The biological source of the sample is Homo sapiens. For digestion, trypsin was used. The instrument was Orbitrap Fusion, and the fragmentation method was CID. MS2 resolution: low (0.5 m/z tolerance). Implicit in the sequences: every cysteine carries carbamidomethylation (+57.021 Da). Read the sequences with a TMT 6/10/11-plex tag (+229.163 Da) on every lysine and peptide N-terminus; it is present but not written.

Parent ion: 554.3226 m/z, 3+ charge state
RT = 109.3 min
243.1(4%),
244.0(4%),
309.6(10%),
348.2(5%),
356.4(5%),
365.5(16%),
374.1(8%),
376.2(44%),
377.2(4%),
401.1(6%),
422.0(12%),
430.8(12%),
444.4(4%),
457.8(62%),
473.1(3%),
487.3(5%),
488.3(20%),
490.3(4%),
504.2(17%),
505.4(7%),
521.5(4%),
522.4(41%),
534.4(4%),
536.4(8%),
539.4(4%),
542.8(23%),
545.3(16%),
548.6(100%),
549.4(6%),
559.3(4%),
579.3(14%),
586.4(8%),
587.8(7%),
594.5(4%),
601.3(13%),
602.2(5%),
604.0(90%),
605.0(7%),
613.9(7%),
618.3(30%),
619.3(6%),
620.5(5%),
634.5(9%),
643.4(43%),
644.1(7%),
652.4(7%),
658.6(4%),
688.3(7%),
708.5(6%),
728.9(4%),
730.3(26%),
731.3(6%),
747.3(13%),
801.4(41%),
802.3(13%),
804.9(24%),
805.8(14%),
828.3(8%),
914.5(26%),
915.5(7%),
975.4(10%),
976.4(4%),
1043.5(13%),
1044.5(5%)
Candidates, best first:
1. TLDEILENQK, 90%
Calculated mass: 1659.9449 Da
Precursor mass error: +0.6 ppm
Cleavages seen: 7 of 9
Measured neutral mass: 1659.946 Da
Order not fixed by the main ion series: T1-D3
Annotation:
376.2 → y1 +K
504.2 → y2 +Q
618.3 → y3 +N
309.6 → y3++
747.3 → y4 +E
374.1 → y4++
430.8 → y5++ +L
559.3 → b3 +TLD
688.3 → b4 +E
801.4 → b5 +I
401.1 → b5++
914.5 → b6 +L
457.8 → b6++
1043.5 → b7 +E
522.4 → b7++
579.3 → b8++ +N
643.4 → b9++ +Q
601.3 → y3-NH3
730.3 → y4-NH3
542.8 → y7-H2O++
634.5 → b9-H2O++
548.6 → prec-H2O+++
377.2 → y1 13C
505.4 → y2 13C
602.2 → y3-NH3 13C
619.3 → y3 13C
731.3 → y4-NH3 13C
802.3 → b5 13C
915.5 → b6 13C
1044.5 → b7 13C